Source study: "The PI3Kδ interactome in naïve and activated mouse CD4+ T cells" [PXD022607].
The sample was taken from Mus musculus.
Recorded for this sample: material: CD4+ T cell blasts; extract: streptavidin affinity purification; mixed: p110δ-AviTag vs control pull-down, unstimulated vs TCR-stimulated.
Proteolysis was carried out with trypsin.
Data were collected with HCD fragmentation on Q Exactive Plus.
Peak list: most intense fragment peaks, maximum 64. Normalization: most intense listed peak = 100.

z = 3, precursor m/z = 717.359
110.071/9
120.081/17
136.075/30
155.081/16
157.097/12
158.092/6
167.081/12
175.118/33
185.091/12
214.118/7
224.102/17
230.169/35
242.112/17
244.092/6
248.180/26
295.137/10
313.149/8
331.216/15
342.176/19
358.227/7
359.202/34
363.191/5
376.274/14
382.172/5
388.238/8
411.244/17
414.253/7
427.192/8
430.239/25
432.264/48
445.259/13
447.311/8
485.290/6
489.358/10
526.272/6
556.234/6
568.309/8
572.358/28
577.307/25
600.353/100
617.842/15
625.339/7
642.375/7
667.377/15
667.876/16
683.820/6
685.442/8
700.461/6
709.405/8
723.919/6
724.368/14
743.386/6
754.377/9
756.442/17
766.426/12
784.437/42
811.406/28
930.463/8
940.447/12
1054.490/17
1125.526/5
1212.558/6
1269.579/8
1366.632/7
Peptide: (tmt)-TTPAPSPGSANESFFAPSR (prob. 99%)
Formula: C92[13C]4H145N24[15N]O31; Monoisotopic mass: 2149.0643 Da; Intensity explained: 70%; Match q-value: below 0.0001; Species: Mus musculus; Neutral mass: 2149.055 Da; Order not fixed by the main ion series: P3-A4, P5-S6, P17-S18
Annotated peaks:
110.071/9 <unassigned>
120.081/17 <immonium F>
136.075/30 <unassigned>
155.081/16 <internal PG>
157.097/12 <internal PS-CO>
158.092/6 <y1-NH3>
167.081/12 <internal PS-H2O>
175.118/33 <y1>
185.091/12 <internal PS>
214.118/7 <unassigned>
224.102/17 <internal SPG-H2O>
230.169/35 <tag ion>
242.112/17 <internal SPG>
244.092/6 <internal NE>
248.180/26 <unassigned>
295.137/10 <unassigned>
313.149/8 <internal PGSA>
331.216/15 <b1>
342.176/19 <y3-NH3>
358.227/7 <unassigned>
359.202/34 <y3>
363.191/5 <unassigned>
376.274/14 <unassigned>
382.172/5 <internal SFF>
388.238/8 <unassigned>
411.244/17 <unassigned>
414.253/7 <b2-H2O>
427.192/8 <internal PGSAN>
430.239/25 <y4>
432.264/48 <b2>
445.259/13 <unassigned>
447.311/8 <unassigned>
485.290/6 <unassigned>
489.358/10 <unassigned>
526.272/6 <unassigned>
556.234/6 <internal PGSANE>
568.309/8 <unassigned>
572.358/28 <a4>
577.307/25 <y5>
600.353/100 <b4>
617.842/15 <unassigned>
625.339/7 <unassigned>
642.375/7 <unassigned>
667.377/15 <unassigned>
667.876/16 <unassigned>
683.820/6 <y13++>
685.442/8 <unassigned>
700.461/6 <unassigned>
709.405/8 <unassigned>
723.919/6 <unassigned>
724.368/14 <y6>
743.386/6 <unassigned>
754.377/9 <unassigned>
756.442/17 <a6>
766.426/12 <b6-H2O>
784.437/42 <b6>
811.406/28 <y7>
930.463/8 <unassigned>
940.447/12 <y8>
1054.490/17 <y9>
1125.526/5 <y10>
1212.558/6 <y11>
1269.579/8 <y12>
1366.632/7 <y13>